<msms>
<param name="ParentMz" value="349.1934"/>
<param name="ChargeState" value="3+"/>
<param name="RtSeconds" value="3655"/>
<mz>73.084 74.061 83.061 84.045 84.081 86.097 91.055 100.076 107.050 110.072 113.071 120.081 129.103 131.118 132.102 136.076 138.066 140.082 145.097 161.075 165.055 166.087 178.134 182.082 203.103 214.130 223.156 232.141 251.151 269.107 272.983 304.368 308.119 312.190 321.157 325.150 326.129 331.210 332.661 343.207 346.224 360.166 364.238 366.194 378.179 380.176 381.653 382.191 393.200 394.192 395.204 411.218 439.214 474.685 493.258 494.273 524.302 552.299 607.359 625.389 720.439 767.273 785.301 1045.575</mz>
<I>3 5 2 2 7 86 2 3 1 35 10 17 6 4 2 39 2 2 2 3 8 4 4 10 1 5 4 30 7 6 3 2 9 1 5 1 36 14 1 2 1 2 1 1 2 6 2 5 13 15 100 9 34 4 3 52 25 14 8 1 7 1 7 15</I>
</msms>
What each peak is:
182.08: y1 +Y
395.20: y3 +GR
494.27: y4 +V
607.36: y5 +L
720.44: y6 +L
326.13: b3 +GMH
439.21: b4 +L
552.30: b5 +L
321.16: y2-NH3
378.18: y3-NH3
308.12: b3-H2O
161.08: a2
411.22: a4
524.30: a5
214.13: internal-GR
223.16: internal-HL-CO
251.15: internal-HL
269.11: internal-MH
364.24: internal-HLL
382.19: internal-MHL
86.10: imm L/I
110.07: imm H
136.08: imm Y
Rank 1: GMHLLVGRY
Estimated probability: 99%
Intensity explained: 70%; Backbone bonds with an ion: 5 of 8; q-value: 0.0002; Protein match: Hsp70-binding protein 1 (HSPBP1, Q9NZL4); Position in protein: 145-153; Taxon: Homo sapiens; Precursor neutral mass: 1044.558 Da; Residues whose order the peaks leave open: G1-H3, G7-R8

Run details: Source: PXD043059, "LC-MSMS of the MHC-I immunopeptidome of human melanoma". Source organism: Homo sapiens. These are peptides measured without any protease digest. These spectra were measured on orbitrap.